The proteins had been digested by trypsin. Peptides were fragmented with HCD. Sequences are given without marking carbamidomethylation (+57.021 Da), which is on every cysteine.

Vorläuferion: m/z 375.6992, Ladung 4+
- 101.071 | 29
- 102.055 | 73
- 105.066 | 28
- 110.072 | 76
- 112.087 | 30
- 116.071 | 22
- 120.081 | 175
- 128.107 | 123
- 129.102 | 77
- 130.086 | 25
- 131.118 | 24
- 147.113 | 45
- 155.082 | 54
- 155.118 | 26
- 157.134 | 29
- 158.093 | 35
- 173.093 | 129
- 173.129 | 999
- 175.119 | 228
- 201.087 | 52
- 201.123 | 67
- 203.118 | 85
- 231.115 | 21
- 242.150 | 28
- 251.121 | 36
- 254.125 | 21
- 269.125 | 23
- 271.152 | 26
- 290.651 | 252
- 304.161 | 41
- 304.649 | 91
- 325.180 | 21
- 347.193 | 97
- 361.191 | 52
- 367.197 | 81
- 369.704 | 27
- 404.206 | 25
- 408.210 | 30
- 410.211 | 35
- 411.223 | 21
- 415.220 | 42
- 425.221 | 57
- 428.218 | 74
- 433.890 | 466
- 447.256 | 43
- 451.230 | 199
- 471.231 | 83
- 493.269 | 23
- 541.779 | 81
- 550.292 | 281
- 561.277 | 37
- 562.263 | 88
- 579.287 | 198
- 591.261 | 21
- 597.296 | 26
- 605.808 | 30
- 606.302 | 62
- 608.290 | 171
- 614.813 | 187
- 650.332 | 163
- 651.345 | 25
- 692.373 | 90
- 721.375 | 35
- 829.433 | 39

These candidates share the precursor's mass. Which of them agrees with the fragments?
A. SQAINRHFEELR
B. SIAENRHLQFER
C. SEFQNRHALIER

It is B, SIAENRHLQFER. Per candidate, the matched b and y ions number 1 for A, 15 for B and 2 for C.

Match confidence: near certain
Fragment annotation: 175.119 y1, 304.161 y2, 451.230 y3, 579.287 y4, 692.373 y5, 829.433 y6, 415.220 y6(2+), 493.269 y7(2+), 550.292 y8(2+), 367.197 y8(3+), 614.813 y9(2+), 410.211 y9(3+), 650.332 y10(2+), 433.890 y10(3+), 201.123 b2, 158.093 y1-NH3, 561.277 y4-H2O, 562.263 y4-NH3, 541.779 y8-NH3(2+), 605.808 y9-H2O(2+), 606.302 y9-NH3(2+), 173.129 a2, 173.093 int. AE-CO, 201.087 int. AE, 242.150 int. LQ, 271.152 int. NR, 408.210 int. NRH, 471.231 int. AENR, 101.071 Q immonium, 102.055 E immonium, 110.072 H immonium, 112.087 R-NH3 immonium, 120.081 F immonium